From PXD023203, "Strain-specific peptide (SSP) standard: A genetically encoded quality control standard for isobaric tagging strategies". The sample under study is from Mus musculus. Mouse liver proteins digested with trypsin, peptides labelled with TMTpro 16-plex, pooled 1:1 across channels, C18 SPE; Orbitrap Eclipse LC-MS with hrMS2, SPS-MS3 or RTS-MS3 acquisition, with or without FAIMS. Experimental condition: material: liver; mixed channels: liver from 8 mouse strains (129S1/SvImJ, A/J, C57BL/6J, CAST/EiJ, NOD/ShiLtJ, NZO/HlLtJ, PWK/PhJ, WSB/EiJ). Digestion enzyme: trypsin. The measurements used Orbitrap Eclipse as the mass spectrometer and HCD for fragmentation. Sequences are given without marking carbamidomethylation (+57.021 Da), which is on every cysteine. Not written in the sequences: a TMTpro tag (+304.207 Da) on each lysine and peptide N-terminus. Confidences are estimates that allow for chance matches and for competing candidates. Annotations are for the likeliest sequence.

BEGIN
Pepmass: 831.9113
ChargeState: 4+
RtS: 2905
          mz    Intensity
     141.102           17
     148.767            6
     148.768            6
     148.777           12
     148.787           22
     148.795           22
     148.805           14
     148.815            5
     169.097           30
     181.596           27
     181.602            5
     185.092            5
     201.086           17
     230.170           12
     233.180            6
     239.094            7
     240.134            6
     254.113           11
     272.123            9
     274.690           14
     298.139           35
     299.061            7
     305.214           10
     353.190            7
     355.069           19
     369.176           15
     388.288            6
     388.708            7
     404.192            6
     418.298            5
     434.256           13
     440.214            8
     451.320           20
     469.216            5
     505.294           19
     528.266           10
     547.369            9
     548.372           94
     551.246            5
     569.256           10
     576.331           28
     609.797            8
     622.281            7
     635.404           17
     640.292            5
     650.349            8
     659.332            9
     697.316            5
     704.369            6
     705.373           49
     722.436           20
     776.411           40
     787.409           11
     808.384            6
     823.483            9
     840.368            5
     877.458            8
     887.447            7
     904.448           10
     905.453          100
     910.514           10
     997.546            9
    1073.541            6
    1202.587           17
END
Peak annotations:
141.102  int. PA-CO
169.097  int. PA
185.092  int. PS
201.086  int. AE
240.134  int. PAA
254.113  int. AAE-H2O
272.123  int. AAE
274.690  y2++
298.139  int. AEP
305.214  intact tag
369.176  int. AEPA
434.256  b1
440.214  int. PSSPA
451.320  y1
505.294  b2
548.372  y2
569.256  int. PAEPSS
576.331  b3
635.404  y3
705.373  b4
722.436  y4
776.411  b5
823.483  y5
877.458  a6
887.447  b6-H2O
905.453  b6
910.514  y6
997.546  y7
1073.541  b8
1202.587  b9
Candidates, best first:
1) EAAEAEPAEPSSPAAEAEGASASSTSSPK | very strong
Modified residues: only the fixed ones
Calculated mass: 3323.6138 Da
Precursor error: +0.7 ppm
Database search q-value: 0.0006
Source protein: Myristoylated alanine-rich C-kinase substrate (Marcks, P26645)
Protein positions: 102-130
Protein's organism: Mus musculus
Observed mass: 3323.616 Da
Stretches of unproven order: P7-A8, P10-A22